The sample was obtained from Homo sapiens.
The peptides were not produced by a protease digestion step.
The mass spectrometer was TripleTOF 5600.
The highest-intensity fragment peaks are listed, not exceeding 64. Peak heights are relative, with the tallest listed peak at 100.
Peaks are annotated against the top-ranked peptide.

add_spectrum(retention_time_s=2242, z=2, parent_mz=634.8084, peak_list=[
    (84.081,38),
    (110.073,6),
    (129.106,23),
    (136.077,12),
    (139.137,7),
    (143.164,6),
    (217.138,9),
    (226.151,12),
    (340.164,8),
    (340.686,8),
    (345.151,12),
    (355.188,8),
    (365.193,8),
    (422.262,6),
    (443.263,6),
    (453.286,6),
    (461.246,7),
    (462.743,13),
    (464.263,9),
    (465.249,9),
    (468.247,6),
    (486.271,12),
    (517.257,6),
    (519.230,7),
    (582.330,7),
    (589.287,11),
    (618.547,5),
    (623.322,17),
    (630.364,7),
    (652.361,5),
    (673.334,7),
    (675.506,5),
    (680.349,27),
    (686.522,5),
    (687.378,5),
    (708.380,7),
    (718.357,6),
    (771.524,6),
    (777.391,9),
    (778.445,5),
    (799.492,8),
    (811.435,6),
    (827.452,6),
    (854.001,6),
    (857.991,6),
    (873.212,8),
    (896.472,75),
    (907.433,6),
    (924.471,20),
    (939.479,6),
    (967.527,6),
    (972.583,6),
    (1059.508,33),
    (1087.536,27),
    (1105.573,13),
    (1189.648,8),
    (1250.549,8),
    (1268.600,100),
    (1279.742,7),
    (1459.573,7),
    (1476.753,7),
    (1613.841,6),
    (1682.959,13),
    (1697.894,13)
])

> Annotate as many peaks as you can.
* 110.073 = imm H
* 136.077 = imm Y
* 345.151 = y(2)
* 462.743 = b(8)^2
* 486.271 = b(4)
* 623.322 = b(5)
* 680.349 = b(6)
* 777.391 = b(7)
* 896.472 = a(8)
* 907.433 = b(8)-17
* 924.471 = b(8)
* 1087.536 = b(9)

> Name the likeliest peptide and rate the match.
SELRHGPFYY - secure, 99%

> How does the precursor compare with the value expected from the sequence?
m/z (calc) = 634.8066; error = +2.9 ppm.

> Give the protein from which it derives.
MYND-type zinc finger-containing chromatin reader ZMYND8 (ZMYND8, Q9ULU4), residues 59 to 68.

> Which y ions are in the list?
y2.

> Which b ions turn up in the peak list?
b4, b5, b6, b7, b8 and b9.